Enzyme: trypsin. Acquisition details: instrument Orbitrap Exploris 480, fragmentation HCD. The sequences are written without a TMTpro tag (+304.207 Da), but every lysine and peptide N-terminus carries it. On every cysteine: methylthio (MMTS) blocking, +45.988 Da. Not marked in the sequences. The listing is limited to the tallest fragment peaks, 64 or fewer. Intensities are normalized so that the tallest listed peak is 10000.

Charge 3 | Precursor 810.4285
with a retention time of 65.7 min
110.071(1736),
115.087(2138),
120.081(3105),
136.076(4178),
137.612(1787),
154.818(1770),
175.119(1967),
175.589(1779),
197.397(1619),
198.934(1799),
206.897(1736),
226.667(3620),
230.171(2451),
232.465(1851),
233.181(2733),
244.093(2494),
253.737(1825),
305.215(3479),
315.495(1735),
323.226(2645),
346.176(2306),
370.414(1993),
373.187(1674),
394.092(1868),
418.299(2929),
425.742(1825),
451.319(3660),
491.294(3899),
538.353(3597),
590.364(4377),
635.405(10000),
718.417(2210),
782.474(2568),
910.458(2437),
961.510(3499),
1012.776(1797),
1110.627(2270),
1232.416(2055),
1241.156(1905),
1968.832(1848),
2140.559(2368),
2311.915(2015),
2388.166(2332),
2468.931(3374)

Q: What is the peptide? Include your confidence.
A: WVQDQLDDETLFPSK
How sure: 99%
Other possibilities: n/a

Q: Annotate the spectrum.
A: [(120.081, "immonium F"), (305.215, "intact tag"), (451.319, "y1+"), (491.294, "b1+"), (538.353, "y2+"), (590.364, "b2+"), (635.405, "y3+"), (718.417, "b3+"), (782.474, "y4+"), (961.510, "b5+")]

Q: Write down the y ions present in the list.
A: y1, y2, y3 and y4.

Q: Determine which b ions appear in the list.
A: b1, b2, b3 and b5.